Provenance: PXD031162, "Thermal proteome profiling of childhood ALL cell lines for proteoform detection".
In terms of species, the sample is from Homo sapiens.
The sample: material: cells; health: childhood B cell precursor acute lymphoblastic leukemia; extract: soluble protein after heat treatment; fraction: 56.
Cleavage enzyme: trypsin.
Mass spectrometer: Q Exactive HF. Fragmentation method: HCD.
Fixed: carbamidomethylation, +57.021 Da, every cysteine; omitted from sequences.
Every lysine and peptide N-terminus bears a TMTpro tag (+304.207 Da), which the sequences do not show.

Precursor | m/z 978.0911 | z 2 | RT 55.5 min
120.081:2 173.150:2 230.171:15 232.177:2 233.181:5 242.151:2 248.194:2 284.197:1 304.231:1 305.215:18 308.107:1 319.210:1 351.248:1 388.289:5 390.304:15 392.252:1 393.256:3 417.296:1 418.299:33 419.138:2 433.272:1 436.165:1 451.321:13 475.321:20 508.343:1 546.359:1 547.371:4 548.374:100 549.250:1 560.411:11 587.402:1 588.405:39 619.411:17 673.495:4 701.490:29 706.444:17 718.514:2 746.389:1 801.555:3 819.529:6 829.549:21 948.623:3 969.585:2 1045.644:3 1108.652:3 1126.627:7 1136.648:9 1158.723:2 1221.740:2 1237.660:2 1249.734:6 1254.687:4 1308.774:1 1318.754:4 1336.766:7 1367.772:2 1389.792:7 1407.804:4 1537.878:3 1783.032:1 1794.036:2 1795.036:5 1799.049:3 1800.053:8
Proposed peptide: IGLIQFCLSAPK
Confidence in the match: very high, 99%
Alternative assignments: -
Mods: only the fixed ones
Elemental formula: C78[13C]14H153N17[15N]4O22S
Theoretical neutral mass: 1954.1571 Da
Backbone bonds with an ion: 10 of 11
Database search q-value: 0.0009
Protein match: T-complex protein 1 subunit delta (CCT4, P50991)
Order taken from the database: F6-C7
Peak labels:
* 120.081 = imm. F
* 242.151 = int IQ
* 284.197 = int GLI
* 305.215 = whole tag
* 308.107 = int FC
* 390.304 = a1
* 418.299 = b1
* 436.165 = int QFC
* 451.321 = y1
* 475.321 = b2
* 548.374 = y2
* 549.250 = int IQFC
* 560.411 = a3
* 588.405 = b3
* 619.411 = y3
* 673.495 = a4
* 701.490 = b4
* 706.444 = y4
* 801.555 = a5
* 819.529 = y5
* 829.549 = b5
* 1108.652 = a7
* 1126.627 = y7
* 1136.648 = b7
* 1221.740 = a8
* 1237.660 = y8-NH3
* 1249.734 = b8
* 1254.687 = y8
* 1308.774 = a9
* 1318.754 = b9-H2O
* 1336.766 = b9
* 1367.772 = y9
* 1389.792 = b10-H2O
* 1407.804 = b10
* 1537.878 = y11